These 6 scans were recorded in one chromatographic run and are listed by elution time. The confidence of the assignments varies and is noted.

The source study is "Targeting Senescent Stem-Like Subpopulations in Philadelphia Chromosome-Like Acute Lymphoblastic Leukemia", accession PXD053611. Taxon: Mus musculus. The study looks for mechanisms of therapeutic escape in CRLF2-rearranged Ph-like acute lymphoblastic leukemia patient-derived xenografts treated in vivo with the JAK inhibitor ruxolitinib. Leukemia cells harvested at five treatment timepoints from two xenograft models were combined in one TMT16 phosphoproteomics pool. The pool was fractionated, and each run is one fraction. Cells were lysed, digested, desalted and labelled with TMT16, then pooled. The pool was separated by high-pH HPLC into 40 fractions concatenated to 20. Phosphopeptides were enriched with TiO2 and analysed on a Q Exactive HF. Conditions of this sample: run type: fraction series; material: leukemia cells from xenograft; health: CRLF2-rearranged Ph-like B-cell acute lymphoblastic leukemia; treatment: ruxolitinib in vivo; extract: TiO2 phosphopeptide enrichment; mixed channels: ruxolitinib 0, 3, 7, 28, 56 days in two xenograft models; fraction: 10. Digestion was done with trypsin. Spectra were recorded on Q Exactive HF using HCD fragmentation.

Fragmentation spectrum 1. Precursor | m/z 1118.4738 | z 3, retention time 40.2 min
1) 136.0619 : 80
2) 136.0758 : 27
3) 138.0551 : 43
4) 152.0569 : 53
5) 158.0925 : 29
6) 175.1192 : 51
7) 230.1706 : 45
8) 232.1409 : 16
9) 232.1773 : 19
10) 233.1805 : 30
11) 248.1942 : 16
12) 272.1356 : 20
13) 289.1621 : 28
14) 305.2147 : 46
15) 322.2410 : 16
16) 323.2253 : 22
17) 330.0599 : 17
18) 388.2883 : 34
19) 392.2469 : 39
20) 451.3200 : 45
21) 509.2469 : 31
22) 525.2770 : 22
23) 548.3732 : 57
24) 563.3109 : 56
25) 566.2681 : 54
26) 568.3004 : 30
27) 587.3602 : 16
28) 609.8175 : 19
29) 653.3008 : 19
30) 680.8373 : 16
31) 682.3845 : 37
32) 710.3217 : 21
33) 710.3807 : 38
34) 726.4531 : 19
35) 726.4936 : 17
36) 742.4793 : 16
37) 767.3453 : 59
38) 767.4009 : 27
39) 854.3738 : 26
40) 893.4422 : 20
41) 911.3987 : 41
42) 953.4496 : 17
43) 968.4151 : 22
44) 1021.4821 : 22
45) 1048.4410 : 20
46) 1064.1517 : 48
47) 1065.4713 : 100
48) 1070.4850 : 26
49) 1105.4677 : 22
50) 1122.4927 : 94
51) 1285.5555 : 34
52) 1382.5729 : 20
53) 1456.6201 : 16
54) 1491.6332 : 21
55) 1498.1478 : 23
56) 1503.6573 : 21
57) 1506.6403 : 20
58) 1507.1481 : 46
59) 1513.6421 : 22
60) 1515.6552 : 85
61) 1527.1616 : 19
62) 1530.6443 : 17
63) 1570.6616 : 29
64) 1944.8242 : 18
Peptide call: [+304.2071]-SGNFGGS[+79.9663]RN[+0.9840]M[+15.9949]GGPYGGGNYGPGGSGGSGGYGGR (tentative, 45%); [+304.2071]-SGNFGGS[+79.9663]RNM[+15.9949]GGPYGGGNYGPGGSGGSGGYGGR as its M+1 isotope (tentative, 40%)
From protein: Heterogeneous nuclear ribonucleoproteins A2/B1 (Hnrnpa2b1, O88569)
Peak annotations (first sequence): [(136.08, "Y immonium"), (158.09, "y1-NH3"), (175.12, "y1"), (232.14, "y2"), (272.14, "y3-NH3"), (289.16, "y3"), (305.21, "whole tag"), (392.25, "b1"), (509.25, "y5"), (525.28, "b8-H3PO4^2"), (563.31, "b3"), (566.27, "y6"), (653.30, "y7"), (682.38, "a4"), (710.32, "y8"), (710.38, "b4"), (767.35, "y9"), (767.40, "b5"), (854.37, "y10"), (893.44, "b7-H3PO4"), (911.40, "y11"), (968.42, "y12"), (1048.44, "y13-NH3"), (1065.47, "y13"), (1105.47, "y14-NH3"), (1122.49, "y14"), (1285.56, "y15"), (1382.57, "y16-NH3"), (1456.62, "y17"), (1513.64, "y18"), (1570.66, "y19"), (1944.82, "y23")]

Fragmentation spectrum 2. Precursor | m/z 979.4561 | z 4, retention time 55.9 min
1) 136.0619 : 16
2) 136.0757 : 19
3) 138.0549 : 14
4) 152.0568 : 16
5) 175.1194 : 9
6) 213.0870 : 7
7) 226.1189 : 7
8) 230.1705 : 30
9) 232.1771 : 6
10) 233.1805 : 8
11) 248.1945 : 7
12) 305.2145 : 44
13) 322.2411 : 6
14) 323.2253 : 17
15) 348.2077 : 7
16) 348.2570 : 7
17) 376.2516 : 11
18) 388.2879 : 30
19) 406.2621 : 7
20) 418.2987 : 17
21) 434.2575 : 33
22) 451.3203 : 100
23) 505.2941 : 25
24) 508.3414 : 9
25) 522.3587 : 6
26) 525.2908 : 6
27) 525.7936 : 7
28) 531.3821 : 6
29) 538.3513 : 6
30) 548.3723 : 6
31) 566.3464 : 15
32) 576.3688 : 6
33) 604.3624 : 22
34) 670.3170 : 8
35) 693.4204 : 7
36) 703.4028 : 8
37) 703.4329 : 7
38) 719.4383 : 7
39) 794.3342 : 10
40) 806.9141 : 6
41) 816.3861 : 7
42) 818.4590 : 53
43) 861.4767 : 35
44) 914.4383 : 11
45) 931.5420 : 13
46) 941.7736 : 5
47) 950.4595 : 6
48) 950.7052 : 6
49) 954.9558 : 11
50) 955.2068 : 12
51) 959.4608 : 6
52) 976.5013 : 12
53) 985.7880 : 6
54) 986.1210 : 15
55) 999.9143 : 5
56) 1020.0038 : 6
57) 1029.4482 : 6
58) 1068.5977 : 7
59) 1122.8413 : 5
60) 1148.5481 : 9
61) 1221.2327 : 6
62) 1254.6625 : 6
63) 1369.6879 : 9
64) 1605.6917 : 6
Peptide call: [+304.2071]-EAVVDLHADDSRIS[+79.9663]EDETERNGDDGTHDK[+304.2071] as its M+1 isotope (fair, 75%); [+304.2071]-EAVVDLHADDS[+79.9663]RISEDETERNGDDGTHDK[+304.2071] as its M+1 isotope (speculative, 15%); [+304.2071]-EAVVDLHADDSRISEDET[+79.9663]ERN[+0.9840]GDDGTHDK[+304.2071] (speculative, 5%)
From protein: Apoptotic chromatin condensation inducer in the nucleus (Acin1, Q9JIX8)
Peak annotations (first sequence): [(305.21, "whole tag"), (406.26, "a1"), (434.26, "b1"), (451.32, "y1"), (505.29, "b2"), (525.79, "b7-H2O^2"), (566.35, "y2"), (576.37, "a3"), (604.36, "b3"), (703.40, "y3"), (703.43, "b4"), (806.91, "b12^2"), (816.39, "y12-NH3^2"), (818.46, "b5"), (861.48, "y5"), (931.54, "b6"), (941.77, "b22^3"), (976.50, "y6"), (1020.00, "b16-H3PO4^2"), (1068.60, "b7"), (1148.55, "y8"), (1254.66, "b9"), (1369.69, "b10")]

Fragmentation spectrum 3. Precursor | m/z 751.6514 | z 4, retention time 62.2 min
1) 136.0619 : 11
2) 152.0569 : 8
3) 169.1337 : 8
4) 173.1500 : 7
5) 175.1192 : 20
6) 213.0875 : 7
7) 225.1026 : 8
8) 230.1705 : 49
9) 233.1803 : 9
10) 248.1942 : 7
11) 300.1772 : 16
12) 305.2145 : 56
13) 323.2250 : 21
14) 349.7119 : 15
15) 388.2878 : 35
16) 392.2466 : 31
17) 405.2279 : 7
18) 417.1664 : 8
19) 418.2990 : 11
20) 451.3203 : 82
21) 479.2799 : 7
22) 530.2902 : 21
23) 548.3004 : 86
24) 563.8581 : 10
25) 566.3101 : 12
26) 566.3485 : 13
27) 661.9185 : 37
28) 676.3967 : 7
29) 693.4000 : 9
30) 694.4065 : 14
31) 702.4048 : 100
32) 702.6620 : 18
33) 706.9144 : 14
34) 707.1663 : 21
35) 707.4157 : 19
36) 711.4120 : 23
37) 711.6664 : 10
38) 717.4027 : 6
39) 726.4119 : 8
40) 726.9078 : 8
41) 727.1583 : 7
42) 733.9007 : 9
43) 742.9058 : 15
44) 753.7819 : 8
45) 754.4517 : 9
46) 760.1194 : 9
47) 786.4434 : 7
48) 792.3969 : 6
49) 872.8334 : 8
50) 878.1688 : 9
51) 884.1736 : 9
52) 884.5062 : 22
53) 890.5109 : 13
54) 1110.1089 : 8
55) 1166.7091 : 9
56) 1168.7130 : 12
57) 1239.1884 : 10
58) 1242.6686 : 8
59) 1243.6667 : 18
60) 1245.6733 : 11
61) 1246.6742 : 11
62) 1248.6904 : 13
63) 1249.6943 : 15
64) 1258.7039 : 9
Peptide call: [+304.2071]-SSSPVT[+79.9663]ELTARS[+79.9663]PVK[+304.2071]QDK[+304.2071] as its M+1 isotope (speculative, 35%); [+304.2071]-SSS[+79.9663]PVTELTARS[+79.9663]PVK[+304.2071]QDK[+304.2071] as its M+1 isotope (speculative, 30%); [+304.2071]-SSSPVTELT[+79.9663]ARS[+79.9663]PVK[+304.2071]QDK[+304.2071] as its M+1 isotope (speculative, 15%)
Peak annotations (first sequence): [(305.21, "whole tag"), (392.25, "b1"), (451.32, "y1"), (479.28, "b2"), (548.30, "b3-H2O"), (563.86, "y4^2"), (566.31, "b3"), (566.35, "y2"), (661.92, "y6^2"), (676.40, "y3-H2O"), (694.41, "y3"), (726.91, "p-H3PO4^4"), (727.16, "p-H3PO4^4 13C")]

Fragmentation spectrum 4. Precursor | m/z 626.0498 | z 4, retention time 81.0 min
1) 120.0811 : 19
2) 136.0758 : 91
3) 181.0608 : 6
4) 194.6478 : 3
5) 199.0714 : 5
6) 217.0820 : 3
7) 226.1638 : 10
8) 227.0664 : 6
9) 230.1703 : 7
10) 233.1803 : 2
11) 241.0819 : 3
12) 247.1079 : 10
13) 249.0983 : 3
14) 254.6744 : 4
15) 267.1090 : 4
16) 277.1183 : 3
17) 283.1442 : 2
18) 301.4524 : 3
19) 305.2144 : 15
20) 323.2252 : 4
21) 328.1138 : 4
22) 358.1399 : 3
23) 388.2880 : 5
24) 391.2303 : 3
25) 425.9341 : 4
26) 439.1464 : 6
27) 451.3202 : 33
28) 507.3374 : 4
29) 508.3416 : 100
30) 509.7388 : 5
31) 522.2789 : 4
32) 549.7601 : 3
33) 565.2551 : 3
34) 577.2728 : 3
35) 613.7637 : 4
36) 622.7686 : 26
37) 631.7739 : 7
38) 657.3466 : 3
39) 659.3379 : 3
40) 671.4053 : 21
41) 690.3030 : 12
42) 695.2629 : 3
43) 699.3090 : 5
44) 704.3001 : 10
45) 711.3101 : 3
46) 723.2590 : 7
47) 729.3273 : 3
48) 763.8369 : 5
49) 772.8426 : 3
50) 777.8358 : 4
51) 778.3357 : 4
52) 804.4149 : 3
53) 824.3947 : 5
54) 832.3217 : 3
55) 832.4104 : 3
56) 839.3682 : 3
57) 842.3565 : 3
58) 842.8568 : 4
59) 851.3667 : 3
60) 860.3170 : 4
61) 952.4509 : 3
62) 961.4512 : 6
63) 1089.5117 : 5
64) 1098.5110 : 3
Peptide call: EDTEEHHLRDYFEEYGK[+304.2071] (tentative, 50%)
Peak annotations: [(120.08, "F immonium"), (136.08, "Y immonium"), (217.08, "a2"), (226.16, "y1^2"), (227.07, "b2-H2O"), (249.10, "internal-EH-H2O"), (254.67, "y2^2"), (267.11, "internal-EH"), (277.12, "internal-FE"), (305.21, "whole tag"), (328.11, "b3-H2O"), (451.32, "y1"), (508.34, "y2"), (522.28, "internal-HLRD"), (565.26, "b9-H2O^2"), (622.77, "b10-H2O^2"), (631.77, "b10^2"), (671.41, "y3"), (704.30, "b11-H2O^2"), (723.26, "b6-H2O"), (777.84, "b12-H2O^2"), (778.34, "b12-H2O^2 13C"), (842.36, "b13-H2O^2"), (842.86, "b13-H2O^2 13C"), (851.37, "b13^2"), (860.32, "b7-H2O")]

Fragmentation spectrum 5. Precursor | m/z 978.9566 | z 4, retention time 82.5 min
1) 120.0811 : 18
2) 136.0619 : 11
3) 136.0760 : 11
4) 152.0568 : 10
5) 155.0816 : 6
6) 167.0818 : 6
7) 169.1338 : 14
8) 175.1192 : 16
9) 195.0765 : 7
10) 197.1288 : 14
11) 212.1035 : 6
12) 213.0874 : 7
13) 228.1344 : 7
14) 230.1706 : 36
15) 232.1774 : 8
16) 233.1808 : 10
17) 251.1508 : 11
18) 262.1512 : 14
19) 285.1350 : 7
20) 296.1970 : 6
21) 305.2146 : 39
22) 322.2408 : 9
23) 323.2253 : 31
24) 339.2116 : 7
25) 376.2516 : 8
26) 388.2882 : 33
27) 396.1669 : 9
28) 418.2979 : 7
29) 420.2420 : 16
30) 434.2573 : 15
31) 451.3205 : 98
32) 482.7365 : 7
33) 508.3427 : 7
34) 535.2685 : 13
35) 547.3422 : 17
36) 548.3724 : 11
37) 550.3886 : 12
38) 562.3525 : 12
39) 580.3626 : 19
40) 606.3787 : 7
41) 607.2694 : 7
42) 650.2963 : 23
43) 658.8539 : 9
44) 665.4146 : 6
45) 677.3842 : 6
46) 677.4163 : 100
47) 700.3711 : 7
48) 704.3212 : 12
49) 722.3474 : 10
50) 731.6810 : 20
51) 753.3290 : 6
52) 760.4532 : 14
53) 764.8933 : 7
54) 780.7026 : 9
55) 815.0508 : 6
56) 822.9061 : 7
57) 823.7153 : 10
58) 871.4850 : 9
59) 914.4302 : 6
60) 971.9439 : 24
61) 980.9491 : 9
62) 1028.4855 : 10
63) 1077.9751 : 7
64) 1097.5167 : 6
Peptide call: [+304.2071]-DDDAYK[+304.2071]T[+79.9663]EDS[+79.9663]DDIHFEPVVQM[+15.9949]PEK[+304.2071] as its M+1 isotope (fair, 80%); [+304.2071]-DDDAYK[+304.2071]T[+79.9663]EDS[+79.9663]DDIHFEP[+15.9949]VVQMPEK[+304.2071] as its M+1 isotope (speculative, 5%)
From protein: E3 SUMO-protein ligase RanBP2 (Ranbp2, Q9ERU9)
Peak annotations (first sequence): [(120.08, "F immonium"), (136.08, "Y immonium"), (296.20, "internal-PVV"), (305.21, "whole tag"), (339.21, "y3^2"), (420.24, "b1"), (451.32, "y1"), (535.27, "b2"), (562.35, "y2-H2O"), (580.36, "y2"), (650.30, "b3"), (658.85, "b6^2"), (677.42, "y3"), (700.37, "b7-H3PO4^2"), (760.45, "y4-CH4SO"), (764.89, "b8-H3PO4^2")]

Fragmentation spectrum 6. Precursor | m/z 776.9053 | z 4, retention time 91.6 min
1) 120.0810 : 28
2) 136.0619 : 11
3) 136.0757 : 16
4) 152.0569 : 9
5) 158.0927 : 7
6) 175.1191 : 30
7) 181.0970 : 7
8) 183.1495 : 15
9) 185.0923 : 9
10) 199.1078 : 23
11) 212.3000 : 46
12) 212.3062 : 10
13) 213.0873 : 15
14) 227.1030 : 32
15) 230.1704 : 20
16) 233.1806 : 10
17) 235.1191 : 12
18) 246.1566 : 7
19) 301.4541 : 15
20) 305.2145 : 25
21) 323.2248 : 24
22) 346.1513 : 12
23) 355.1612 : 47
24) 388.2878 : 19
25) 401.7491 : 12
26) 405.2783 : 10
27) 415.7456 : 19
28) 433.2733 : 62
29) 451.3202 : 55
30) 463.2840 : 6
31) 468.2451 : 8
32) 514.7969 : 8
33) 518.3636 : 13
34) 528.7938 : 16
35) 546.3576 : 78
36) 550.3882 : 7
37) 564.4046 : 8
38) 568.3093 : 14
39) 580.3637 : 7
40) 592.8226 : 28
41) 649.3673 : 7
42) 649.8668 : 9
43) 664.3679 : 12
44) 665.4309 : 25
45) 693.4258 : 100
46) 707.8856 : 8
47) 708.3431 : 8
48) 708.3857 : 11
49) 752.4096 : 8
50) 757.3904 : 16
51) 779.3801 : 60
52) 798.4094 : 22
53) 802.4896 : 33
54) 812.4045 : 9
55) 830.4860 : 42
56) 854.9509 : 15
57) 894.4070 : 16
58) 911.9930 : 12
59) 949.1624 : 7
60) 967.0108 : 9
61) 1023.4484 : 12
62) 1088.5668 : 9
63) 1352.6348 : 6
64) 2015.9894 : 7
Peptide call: [+304.2071]-QLFHPEQLIT[+79.9663]GK[+304.2071]EDAANNYAR as its M+1 isotope (firm, 99%)
PTMs: a TMTpro tag on the N-terminus, phosphorylation on T10 and a TMTpro tag on K12
Calculated mass: 3102.5785 Da
Matched intensity: 65%
Residues whose order the peaks leave open: P5-E6, I9-K12, A16-Y19
Peak annotations: [(120.08, "F immonium"), (136.08, "Y immonium"), (158.09, "y1-NH3"), (175.12, "y1"), (199.11, "internal-PE-CO"), (227.10, "internal-PE"), (235.12, "internal-HP"), (246.16, "y2"), (305.21, "whole tag"), (355.16, "internal-PEQ"), (405.28, "a1"), (415.75, "b4^2"), (433.27, "b1"), (468.25, "internal-PEQL"), (518.36, "a2"), (528.79, "b6^2"), (546.36, "b2"), (592.82, "b7^2"), (649.37, "b8^2"), (649.87, "b8^2 13C"), (665.43, "a3"), (693.43, "b3"), (708.34, "y6"), (779.38, "y7"), (798.41, "y12-H3PO4^2"), (802.49, "a4"), (830.49, "b4"), (854.95, "y13-H3PO4^2"), (894.41, "y8"), (1023.45, "y9"), (1088.57, "y17-H3PO4^2")]